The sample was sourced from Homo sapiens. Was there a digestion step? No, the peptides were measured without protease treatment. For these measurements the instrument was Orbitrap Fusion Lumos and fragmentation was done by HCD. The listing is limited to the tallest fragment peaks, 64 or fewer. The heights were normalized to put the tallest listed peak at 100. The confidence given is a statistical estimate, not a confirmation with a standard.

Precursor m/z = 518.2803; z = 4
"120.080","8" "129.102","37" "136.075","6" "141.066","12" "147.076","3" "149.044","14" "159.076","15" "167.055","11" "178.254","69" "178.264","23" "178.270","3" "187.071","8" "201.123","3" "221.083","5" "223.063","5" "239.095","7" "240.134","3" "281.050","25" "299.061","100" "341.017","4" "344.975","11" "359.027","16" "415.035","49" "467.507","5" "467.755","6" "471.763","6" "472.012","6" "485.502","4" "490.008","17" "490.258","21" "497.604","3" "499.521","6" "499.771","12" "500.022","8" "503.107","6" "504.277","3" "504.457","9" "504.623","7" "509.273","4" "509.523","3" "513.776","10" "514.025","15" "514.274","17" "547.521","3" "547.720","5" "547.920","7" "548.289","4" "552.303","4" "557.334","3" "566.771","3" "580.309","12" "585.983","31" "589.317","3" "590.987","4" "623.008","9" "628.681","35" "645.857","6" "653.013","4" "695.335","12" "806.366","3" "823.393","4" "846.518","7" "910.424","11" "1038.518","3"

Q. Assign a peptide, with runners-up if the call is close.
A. GEKTFRTLVKSQDERYI
Probability correct: 99%

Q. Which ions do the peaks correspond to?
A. 120.08 imm F; 136.08 imm Y; 159.08 a(2); 187.07 b(2); 471.76 y(15)^4; 472.01 y(15)^4 M+1; 497.60 b(13)^3; 513.78 precursor-18^4; 514.03 precursor-17^4; 514.27 precursor-17^4 M+1; 552.30 y(13)^3; 580.31 y(4); 585.98 y(14)^3; 628.68 y(15)^3; 695.34 y(5); 806.37 y(6)-17; 823.39 y(6); 910.42 y(7); 1038.52 y(8)